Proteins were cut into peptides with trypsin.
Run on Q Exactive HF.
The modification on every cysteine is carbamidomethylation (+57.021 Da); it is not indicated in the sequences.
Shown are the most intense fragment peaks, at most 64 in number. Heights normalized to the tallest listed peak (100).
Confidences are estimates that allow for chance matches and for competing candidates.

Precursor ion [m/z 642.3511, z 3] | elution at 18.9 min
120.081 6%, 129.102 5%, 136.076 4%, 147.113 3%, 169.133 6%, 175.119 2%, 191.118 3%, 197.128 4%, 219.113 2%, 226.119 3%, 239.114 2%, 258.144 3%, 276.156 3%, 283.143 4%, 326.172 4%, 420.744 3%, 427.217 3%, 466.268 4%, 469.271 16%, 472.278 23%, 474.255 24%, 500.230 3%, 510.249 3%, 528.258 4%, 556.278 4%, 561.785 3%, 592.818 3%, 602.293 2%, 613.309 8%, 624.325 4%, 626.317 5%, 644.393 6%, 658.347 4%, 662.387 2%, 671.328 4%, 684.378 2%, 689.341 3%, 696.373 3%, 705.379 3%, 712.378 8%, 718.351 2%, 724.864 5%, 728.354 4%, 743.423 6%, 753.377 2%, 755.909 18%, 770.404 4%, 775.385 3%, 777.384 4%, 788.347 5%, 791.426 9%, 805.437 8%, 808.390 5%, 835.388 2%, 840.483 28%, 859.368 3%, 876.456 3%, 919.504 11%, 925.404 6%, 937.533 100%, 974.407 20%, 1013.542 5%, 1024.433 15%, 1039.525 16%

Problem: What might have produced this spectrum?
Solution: FAPVTETNKPPGTIPVEK
Confidence: 99%

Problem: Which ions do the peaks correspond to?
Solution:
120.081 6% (immonium F), 129.102 5% (y1-18), 136.076 4% (n/a), 147.113 3% (y1), 169.133 6% (internal PV-28), 175.119 2% (n/a), 191.118 3% (a2), 197.128 4% (internal PV), 219.113 2% (b2), 226.119 3% (n/a), 239.114 2% (n/a), 258.144 3% (y2-18), 276.156 3% (y2), 283.143 4% (n/a), 326.172 4% (internal PVE), 420.744 3% (y8^2), 427.217 3% (internal PVTE), 466.268 4% (internal PPGTI), 469.271 16% (y9^2), 472.278 23% (y4), 474.255 24% (n/a), 500.230 3% (n/a), 510.249 3% (n/a), 528.258 4% (n/a), 556.278 4% (n/a), 561.785 3% (n/a), 592.818 3% (n/a), 602.293 2% (n/a), 613.309 8% (n/a), 624.325 4% (n/a), 626.317 5% (n/a), 644.393 6% (n/a), 658.347 4% (n/a), 662.387 2% (n/a), 671.328 4% (n/a), 684.378 2% (n/a), 689.341 3% (n/a), 696.373 3% (y13-18^2), 705.379 3% (y13^2), 712.378 8% (n/a), 718.351 2% (n/a), 724.864 5% (n/a), 728.354 4% (b7-18), 743.423 6% (y7), 753.377 2% (n/a), 755.909 18% (y14^2), 770.404 4% (n/a), 775.385 3% (n/a), 777.384 4% (n/a), 788.347 5% (n/a), 791.426 9% (n/a), 805.437 8% (y15^2), 808.390 5% (n/a), 835.388 2% (n/a), 840.483 28% (y8), 859.368 3% (n/a), 876.456 3% (n/a), 919.504 11% (n/a), 925.404 6% (n/a), 937.533 100% (y9), 974.407 20% (n/a), 1013.542 5% (n/a), 1024.433 15% (n/a), 1039.525 16% (n/a)

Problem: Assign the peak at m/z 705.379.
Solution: The signal at m/z 705.379 is annotated y13^2: the last 13 residues (ETNKPPGTIPVEK), charge 2+.

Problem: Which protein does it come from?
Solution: Uncharacterized protein (PPAR00522_LOCUS5782, A0A7S0UQT8, Polytomella parva), residues 148 to 165.

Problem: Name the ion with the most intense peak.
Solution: The m/z 937.533 peak is y9, meaning the last 9 residues (PPGTIPVEK), charge 1+.

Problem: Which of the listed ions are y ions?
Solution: y1, y2, y4, y7, y8, y9, y13, y14 and y15.